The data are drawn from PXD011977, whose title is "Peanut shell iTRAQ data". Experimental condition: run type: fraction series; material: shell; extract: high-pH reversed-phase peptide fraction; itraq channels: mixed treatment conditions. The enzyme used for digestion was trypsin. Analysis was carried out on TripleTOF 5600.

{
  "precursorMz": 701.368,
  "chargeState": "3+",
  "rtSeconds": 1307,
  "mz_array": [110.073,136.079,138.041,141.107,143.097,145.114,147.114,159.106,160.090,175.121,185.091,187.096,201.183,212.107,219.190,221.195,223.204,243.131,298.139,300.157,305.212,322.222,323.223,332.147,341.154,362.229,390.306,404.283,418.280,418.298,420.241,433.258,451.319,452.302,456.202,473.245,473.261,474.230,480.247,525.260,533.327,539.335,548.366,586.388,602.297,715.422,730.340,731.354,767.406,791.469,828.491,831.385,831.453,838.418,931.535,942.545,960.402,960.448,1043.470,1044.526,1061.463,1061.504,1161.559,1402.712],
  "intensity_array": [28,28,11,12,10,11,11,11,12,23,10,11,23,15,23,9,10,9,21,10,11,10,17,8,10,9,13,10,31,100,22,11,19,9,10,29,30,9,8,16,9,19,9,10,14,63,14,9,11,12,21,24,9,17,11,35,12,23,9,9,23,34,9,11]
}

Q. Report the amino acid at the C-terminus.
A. Arginine, R.

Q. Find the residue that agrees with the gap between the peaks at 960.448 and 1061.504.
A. It works out to 101.056, which fits threonine (T) (residue mass 101.048).

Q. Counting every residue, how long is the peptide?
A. Peptide length = 16 residues.

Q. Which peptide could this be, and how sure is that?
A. (+304.21)-LPAELNVTETQEPNSR 0.99

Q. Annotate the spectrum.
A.
- 418.298: b1
- 715.422: b4
- 942.545: b6
- 1061.504: y9
- 473.245: y4
- 831.385: y7
- 175.121: y1
- 960.448: y8
- 298.139: internal PAE
- 730.340: y6
- 602.297: y5
- 390.306: a1
- 305.212: tag ion
- 586.388: b3
- 1043.470: y9-H2O
- 332.147: internal TET

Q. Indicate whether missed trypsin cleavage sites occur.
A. Missed sites: 0.

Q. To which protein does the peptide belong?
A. peptidylprolyl isomerase (Ahy_B07g088718, A0A444YFA4), residues 101 to 116; it is shared, with other genes numbering 1.

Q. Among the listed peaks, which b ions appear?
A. b1, b3, b4 and b6.